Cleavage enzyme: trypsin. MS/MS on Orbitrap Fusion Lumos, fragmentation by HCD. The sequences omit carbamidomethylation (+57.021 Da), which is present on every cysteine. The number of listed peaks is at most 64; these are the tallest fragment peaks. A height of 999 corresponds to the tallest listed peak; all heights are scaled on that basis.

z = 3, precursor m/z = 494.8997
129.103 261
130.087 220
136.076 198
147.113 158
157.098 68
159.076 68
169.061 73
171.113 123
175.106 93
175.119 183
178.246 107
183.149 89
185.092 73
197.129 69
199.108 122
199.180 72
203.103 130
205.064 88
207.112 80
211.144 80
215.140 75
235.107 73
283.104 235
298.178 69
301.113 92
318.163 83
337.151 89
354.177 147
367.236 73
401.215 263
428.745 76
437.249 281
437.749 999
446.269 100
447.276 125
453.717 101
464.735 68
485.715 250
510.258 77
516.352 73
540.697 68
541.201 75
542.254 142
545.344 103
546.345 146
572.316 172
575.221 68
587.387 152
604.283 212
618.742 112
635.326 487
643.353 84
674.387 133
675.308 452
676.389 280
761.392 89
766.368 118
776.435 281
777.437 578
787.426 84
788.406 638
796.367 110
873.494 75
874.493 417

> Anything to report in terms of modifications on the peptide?
Yes, as follows: oxidation on M7.

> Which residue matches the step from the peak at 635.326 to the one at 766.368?
The difference is 131.042, which corresponds to methionine (M), residue mass 131.040.

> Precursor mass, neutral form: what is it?
1481.677 Da = 3 × (m/z − 1.00728).

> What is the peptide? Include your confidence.
* EGNVLGM[+15.9949]MPHPER (prob. 95%)
* EGNVLGMM[+15.9949]PHPER (prob. 5%)
Positional isomers that this scan does not fully resolve.

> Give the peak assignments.
159.08 = a2, 169.06 = b2-H2O, 175.12 = y1, 283.10 = b3-H2O, 301.11 = b3, 318.16 = y5++, 401.22 = y3, 453.72 = y8-CH4SO++, 485.72 = y8++, 510.26 = y9-CH4SO++, 542.25 = y9++, 635.33 = y5, 766.37 = y6

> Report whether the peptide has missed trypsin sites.
The peptide contains none.

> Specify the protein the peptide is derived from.
Phosphoribosylformylglycinamidine synthase subunit PurQ (purQ, Q2RGU4), residues 194 to 206; the same sequence is also encoded elsewhere (other genes: 1).